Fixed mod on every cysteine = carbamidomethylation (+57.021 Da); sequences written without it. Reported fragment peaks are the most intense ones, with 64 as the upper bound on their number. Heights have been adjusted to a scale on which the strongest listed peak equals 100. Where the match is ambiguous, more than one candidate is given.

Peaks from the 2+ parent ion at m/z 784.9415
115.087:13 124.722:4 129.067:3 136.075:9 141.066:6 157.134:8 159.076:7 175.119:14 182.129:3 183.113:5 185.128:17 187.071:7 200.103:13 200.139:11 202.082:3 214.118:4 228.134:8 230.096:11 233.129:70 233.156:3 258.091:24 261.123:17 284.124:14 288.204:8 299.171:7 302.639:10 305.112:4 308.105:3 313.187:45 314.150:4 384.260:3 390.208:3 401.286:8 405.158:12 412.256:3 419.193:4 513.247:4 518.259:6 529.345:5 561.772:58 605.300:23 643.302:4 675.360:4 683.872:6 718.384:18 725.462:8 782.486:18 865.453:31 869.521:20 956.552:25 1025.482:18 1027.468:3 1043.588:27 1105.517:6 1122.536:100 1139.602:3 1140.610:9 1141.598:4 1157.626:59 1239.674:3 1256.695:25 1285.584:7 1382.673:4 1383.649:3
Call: IAQVNSSSGPVQLLR
Estimated probability: 99%
Molecular formula: C67H117N21O22
Calculated monoisotopic mass: 1567.8682 Da
Explained intensity: 36%
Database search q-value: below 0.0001
Protein's organism: Echinococcus multilocularis
Order not shown by the fragments: I1-A2, P10-V11
Peak assignments:
115.087 13 ?
124.722 4 ?
129.067 3 ?
136.075 9 ?
141.066 6 ?
157.134 8 a2
159.076 7 ?
175.119 14 y1
182.129 3 ?
183.113 5 ?
185.128 17 b2
187.071 7 ?
200.103 13 ?
200.139 11 ?
202.082 3 ?
214.118 4 ?
228.134 8 ?
230.096 11 ?
233.129 70 ?
233.156 3 ?
258.091 24 ?
261.123 17 ?
284.124 14 ?
288.204 8 y2
299.171 7 internal-AQV
302.639 10 ?
305.112 4 ?
308.105 3 ?
313.187 45 b3
314.150 4 ?
384.260 3 y3-NH3
390.208 3 ?
401.286 8 y3
405.158 12 ?
412.256 3 b4
419.193 4 ?
513.247 4 ?
518.259 6 ?
529.345 5 y4
561.772 58 ?
605.300 23 ?
643.302 4 ?
675.360 4 ?
683.872 6 y13-H2O²⁺
718.384 18 ?
725.462 8 y6
782.486 18 y7
865.453 31 ?
869.521 20 y8
956.552 25 y9
1025.482 18 ?
1027.468 3 ?
1043.588 27 y10
1105.517 6 ?
1122.536 100 ?
1139.602 3 ?
1140.610 9 y11-NH3
1141.598 4 ?
1157.626 59 y11
1239.674 3 y12-NH3
1256.695 25 y12
1285.584 7 ?
1382.673 4 ?
1383.649 3 ?
Probable second peptide in the scan: GEPYPCFLSQNTR/2 at m/z 784.86, with b2 187.071, b3 284.124, y3 390.208, y5 605.300, y6 718.384, y7 865.453, y8 1025.482, y9 1122.536

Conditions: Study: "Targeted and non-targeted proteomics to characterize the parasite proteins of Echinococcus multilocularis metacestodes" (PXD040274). The specimen is from Echinococcus multilocularis. Sample details: material: metacestode vesicle tissue; method: nanoLC C18, Q Exactive, data-dependent label-free. Proteolysis was carried out with trypsin. Fragmentation: HCD.